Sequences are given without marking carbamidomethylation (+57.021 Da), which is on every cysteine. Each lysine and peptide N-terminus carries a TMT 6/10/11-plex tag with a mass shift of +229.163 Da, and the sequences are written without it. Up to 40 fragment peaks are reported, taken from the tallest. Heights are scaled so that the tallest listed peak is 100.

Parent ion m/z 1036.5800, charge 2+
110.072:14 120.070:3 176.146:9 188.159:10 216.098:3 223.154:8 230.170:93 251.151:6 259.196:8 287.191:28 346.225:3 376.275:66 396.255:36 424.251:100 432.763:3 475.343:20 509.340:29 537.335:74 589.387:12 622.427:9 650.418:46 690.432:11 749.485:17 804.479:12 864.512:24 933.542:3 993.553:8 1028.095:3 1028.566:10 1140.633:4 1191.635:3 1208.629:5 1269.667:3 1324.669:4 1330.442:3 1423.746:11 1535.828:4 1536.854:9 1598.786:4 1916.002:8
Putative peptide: GHIIVDEFQNTNVK
Match probability: 99%
Modified residues: only the fixed ones
Bond coverage: 13 of 13
Order not fixed by the main ion series: none
Fragment matches:
* 110.072 = immonium H
* 216.098 = internal NT
* 223.154 = internal HI-CO
* 230.170 = intact tag
* 251.151 = internal HI
* 259.196 = a1
* 287.191 = b1
* 376.275 = y1
* 396.255 = a2
* 424.251 = b2
* 475.343 = y2
* 509.340 = a3
* 537.335 = b3
* 589.387 = y3
* 622.427 = a4
* 650.418 = b4
* 690.432 = y4
* 749.485 = b5
* 804.479 = y5
* 864.512 = b6
* 993.553 = b7
* 1140.633 = b8
* 1535.828 = y11

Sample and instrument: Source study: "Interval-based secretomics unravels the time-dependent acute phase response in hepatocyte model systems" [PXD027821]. Derived from Homo sapiens. Cleaved with trypsin. The measurements were made on Q Exactive.